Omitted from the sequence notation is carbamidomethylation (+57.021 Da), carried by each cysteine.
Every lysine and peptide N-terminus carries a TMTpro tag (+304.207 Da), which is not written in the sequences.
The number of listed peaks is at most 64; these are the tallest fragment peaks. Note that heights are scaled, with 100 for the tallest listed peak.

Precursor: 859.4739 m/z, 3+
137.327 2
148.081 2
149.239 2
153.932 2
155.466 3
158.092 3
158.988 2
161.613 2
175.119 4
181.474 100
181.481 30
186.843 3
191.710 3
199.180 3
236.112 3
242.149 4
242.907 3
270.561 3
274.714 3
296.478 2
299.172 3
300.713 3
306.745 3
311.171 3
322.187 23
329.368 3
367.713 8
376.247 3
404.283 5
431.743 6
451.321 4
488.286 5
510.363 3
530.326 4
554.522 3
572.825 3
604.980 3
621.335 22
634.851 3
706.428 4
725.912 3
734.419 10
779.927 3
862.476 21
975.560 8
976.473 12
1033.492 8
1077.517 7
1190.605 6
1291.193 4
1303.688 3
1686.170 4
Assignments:
175.119 y1+
322.187 y2+
976.473 y8+
1077.517 y9+
1190.605 y10+
1303.688 y11+
404.283 b1+
621.335 b3+
734.419 b4+
862.476 b5+
975.560 b6+
158.092 y1-NH3+
706.428 a4+
299.172 int. INA
Best hit: VGCLQLINALITPAEELDFR
Conf.: almost certain, 99%
Modifications: only the fixed ones
Formula: C109[13C]7H191N27[15N]2O34S
Precursor error: -0.2 ppm
Explained intensity: 35%
Backbone bonds with an ion: 11 of 19
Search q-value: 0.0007

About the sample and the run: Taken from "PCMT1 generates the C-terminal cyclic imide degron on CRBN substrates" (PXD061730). Species in the dataset: Homo sapiens and Mus musculus. Experimental condition: run type: fraction series; material: hippocampus; tmt channels: wild type and Crbn knockout mice (4 each); fraction: 4. Enzyme: trypsin. The mass spectrometer used was Orbitrap Eclipse, with HCD as the fragmentation method.